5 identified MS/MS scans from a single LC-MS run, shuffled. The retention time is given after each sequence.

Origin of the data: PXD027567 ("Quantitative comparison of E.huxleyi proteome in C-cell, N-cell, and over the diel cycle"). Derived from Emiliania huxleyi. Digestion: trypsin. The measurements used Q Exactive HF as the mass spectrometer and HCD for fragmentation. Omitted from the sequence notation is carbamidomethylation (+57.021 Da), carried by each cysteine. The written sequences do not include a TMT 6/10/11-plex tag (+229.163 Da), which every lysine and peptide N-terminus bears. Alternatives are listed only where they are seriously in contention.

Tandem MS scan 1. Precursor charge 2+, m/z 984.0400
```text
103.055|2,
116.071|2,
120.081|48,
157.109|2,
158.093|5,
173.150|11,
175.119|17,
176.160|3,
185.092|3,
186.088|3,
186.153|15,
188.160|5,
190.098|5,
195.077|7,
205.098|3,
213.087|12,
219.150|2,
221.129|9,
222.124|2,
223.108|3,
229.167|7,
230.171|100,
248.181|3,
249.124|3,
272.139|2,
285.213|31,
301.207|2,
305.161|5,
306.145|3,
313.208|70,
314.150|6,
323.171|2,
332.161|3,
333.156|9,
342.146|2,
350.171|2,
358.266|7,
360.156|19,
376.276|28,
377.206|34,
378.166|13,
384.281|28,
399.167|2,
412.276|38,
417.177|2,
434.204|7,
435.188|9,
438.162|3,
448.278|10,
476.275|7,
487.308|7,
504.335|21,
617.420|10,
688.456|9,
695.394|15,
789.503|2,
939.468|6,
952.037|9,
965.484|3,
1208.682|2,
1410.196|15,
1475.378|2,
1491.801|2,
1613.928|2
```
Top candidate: M[Oxidation]VPADGNFTTAIQK - confident, 99%
Fragment annotation:
- imm F, 120.081
- cleaved tag, 230.171
- internal FTT-H2O, 332.161
- internal FTT, 350.171
- y1-H2O, 358.266
- y1, 376.276
- b1, 377.206
- b2-CH4SO, 412.276
- a2, 448.278
- b2, 476.275
- y2-NH3, 487.308
- y2, 504.335
- y3, 617.420
- y4, 688.456
- b5-CH4SO, 695.394
- y5, 789.503
- parent-CH4SO²⁺, 952.037
- y9, 1208.682
- y12, 1491.801
Eluted at 136.7 min

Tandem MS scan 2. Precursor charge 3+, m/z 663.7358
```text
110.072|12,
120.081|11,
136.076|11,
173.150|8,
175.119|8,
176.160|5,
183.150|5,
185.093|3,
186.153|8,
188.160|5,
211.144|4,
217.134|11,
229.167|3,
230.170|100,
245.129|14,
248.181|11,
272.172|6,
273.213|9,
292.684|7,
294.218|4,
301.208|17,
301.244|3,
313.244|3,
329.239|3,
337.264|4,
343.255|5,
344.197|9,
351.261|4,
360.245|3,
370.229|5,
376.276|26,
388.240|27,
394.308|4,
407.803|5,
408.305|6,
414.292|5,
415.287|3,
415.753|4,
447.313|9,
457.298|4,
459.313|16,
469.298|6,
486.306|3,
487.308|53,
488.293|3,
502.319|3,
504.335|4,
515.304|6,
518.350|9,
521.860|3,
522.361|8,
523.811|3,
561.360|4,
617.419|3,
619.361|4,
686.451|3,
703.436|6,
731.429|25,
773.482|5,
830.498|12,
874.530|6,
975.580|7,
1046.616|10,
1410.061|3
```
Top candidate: ASVPFVIATTSGKPR - confident, 99%
Fragment annotation:
- imm F, 120.081
- y1, 175.119
- internal PF-CO, 217.134
- cleaved tag, 230.170
- internal PF, 245.129
- y2, 272.172
- a1, 273.213
- b1, 301.208
- internal VPF, 344.197
- a2, 360.245
- b2-H2O, 370.229
- b2, 388.240
- internal GK, 415.287
- a3, 459.313
- b3-H2O, 469.298
- b3, 487.308
- y7²⁺, 488.293
- internal SGK, 502.319
- y8-NH3²⁺, 515.304
- y8²⁺, 523.811
- y4, 686.451
- a5, 703.436
- b5, 731.429
- y5, 773.482
- b6, 830.498
- y6, 874.530
- y7, 975.580
- y8, 1046.616
Eluted at 139.8 min

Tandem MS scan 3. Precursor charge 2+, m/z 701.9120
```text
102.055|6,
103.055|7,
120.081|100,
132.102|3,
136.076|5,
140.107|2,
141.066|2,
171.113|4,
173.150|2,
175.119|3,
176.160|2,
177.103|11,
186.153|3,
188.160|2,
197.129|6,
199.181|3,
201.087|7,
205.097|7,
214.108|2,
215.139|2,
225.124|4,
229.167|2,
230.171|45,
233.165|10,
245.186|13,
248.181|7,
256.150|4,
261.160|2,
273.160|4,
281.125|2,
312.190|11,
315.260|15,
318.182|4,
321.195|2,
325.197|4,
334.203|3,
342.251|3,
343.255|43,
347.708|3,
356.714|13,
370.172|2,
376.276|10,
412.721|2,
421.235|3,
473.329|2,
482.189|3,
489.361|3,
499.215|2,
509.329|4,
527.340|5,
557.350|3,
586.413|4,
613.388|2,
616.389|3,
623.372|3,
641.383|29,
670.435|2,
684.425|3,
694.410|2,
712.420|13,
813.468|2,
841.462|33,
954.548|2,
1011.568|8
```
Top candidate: IPSNAEIGFLL - confident, 99%
Fragment annotation:
- imm E, 102.055
- imm F, 120.081
- y1, 132.102
- internal IG, 171.113
- internal GF-CO, 177.103
- internal AE, 201.087
- internal GF, 205.097
- cleaved tag, 230.171
- internal FL-CO, 233.165
- y2, 245.186
- internal FL, 261.160
- a1, 315.260
- internal IGF, 318.182
- b1, 343.255
- internal PSNA, 370.172
- internal PSNAE, 499.215
- b3-H2O, 509.329
- b3, 527.340
- a4, 613.388
- b4-H2O, 623.372
- b4, 641.383
- a5, 684.425
- b5-H2O, 694.410
- b5, 712.420
- a6, 813.468
- b6, 841.462
- b7, 954.548
- b8, 1011.568
Eluted at 233.4 min

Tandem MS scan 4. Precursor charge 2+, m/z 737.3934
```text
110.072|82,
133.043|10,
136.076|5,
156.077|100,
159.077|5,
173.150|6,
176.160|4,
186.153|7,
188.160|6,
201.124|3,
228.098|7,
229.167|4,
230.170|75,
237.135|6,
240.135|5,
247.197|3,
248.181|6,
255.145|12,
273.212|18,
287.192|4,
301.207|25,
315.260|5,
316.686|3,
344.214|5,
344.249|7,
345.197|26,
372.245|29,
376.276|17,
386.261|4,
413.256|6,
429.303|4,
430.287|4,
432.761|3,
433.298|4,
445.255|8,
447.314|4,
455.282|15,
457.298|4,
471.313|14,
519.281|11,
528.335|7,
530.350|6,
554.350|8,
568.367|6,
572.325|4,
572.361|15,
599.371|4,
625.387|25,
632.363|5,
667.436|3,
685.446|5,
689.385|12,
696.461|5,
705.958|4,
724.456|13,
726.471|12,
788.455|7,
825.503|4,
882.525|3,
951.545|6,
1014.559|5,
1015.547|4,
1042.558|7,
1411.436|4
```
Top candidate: AAM[Oxidation]LGVTGCLVH - confident, 99%
Fragment annotation:
- imm H, 110.072
- imm C(cam), 133.043
- y1, 156.077
- internal TG, 159.077
- internal VT, 201.124
- cleaved tag, 230.170
- y2-H2O, 237.135
- y2, 255.145
- a1, 273.212
- b1, 301.207
- a2, 344.249
- b2, 372.245
- b3-CH4SO, 455.282
- b3, 519.281
- b4-CH4SO, 568.367
- b5-CH4SO, 625.387
- b4, 632.363
- b5, 689.385
- b6-CH4SO, 724.456
- b6, 788.455
- b7-CH4SO, 825.503
- b8-CH4SO, 882.525
- b9-CH4SO, 1042.558
Eluted at 119.1 min

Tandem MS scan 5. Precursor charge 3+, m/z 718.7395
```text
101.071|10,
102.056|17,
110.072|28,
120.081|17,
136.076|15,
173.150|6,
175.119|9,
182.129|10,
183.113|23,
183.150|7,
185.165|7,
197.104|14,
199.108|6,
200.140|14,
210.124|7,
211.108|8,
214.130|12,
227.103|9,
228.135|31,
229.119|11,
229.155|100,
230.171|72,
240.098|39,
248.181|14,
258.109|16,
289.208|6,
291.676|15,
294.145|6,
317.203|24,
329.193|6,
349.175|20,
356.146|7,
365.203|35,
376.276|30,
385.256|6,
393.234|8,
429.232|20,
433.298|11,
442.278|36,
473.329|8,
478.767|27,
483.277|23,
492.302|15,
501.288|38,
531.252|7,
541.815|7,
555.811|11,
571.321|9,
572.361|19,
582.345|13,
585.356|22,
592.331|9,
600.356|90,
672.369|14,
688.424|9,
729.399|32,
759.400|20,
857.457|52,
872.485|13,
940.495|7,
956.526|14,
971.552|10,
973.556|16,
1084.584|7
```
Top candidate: SPSVEQVQVVLSTEGRPL - confident, 99%
Fragment annotation:
- imm Q, 101.071
- imm E, 102.056
- internal QV-CO, 200.140
- internal VE-H2O, 211.108
- internal GR, 214.130
- internal QV, 228.135
- internal VE, 229.119
- y2, 229.155
- cleaved tag, 230.171
- internal EQ-H2O, 240.098
- internal EQ, 258.109
- a1, 289.208
- b1, 317.203
- y3, 385.256
- y4, 442.278
- b3-H2O, 483.277
- b3, 501.288
- y5, 571.321
- a4, 572.361
- b4-H2O, 582.345
- b4, 600.356
- y6, 672.369
- b5, 729.399
- y7, 759.400
- b6, 857.457
- y8, 872.485
- b7, 956.526
- y9, 971.552
- b8, 1084.584
Eluted at 186.1 min